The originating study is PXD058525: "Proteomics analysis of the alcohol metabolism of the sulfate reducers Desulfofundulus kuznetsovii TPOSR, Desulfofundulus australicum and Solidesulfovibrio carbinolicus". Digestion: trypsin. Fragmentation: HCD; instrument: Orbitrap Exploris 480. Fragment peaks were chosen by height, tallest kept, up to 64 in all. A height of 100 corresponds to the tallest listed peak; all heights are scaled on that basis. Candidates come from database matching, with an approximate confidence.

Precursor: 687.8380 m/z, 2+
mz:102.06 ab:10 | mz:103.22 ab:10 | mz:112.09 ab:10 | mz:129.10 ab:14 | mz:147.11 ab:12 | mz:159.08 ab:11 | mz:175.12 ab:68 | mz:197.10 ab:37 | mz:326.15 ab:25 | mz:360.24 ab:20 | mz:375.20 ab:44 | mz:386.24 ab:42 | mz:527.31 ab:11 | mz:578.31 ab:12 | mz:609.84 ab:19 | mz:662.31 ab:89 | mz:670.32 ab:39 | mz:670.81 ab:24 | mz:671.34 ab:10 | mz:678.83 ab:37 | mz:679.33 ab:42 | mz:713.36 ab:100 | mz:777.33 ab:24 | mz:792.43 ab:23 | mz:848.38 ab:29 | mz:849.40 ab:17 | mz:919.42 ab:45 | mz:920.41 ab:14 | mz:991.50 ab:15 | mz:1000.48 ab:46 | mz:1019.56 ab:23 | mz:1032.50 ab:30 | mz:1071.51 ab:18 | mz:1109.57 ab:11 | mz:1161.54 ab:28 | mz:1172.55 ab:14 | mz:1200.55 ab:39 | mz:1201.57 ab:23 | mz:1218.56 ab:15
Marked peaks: [(713.36, "b7"), (662.31, "y6"), (175.12, "y1"), (1000.48, "b10"), (919.42, "y9"), (375.20, "y3"), (679.33, "precursor-NH3++"), (1200.55, "b12"), (678.83, "precursor-H2O++"), (197.10, "b2-NH3"), (1032.50, "y10"), (848.38, "y8"), (1161.54, "y11"), (326.15, "b3-NH3"), (1071.51, "b11"), (159.08, "internal-SA"), (102.06, "E immonium"), (112.09, "R-NH3 immonium")]
Interpretation: GRELAADSAEAER (confidence 0.99)
Modifications: none; Elemental formula: C54H91N19O23; Calculated monoisotopic mass: 1373.6535 Da; Precursor error: +5.8 ppm; Cleavages seen: 8 of 12; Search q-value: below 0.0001; Source protein: GTPase (C3Y92_08865, A0A4P6HMW0); Residues: 272-284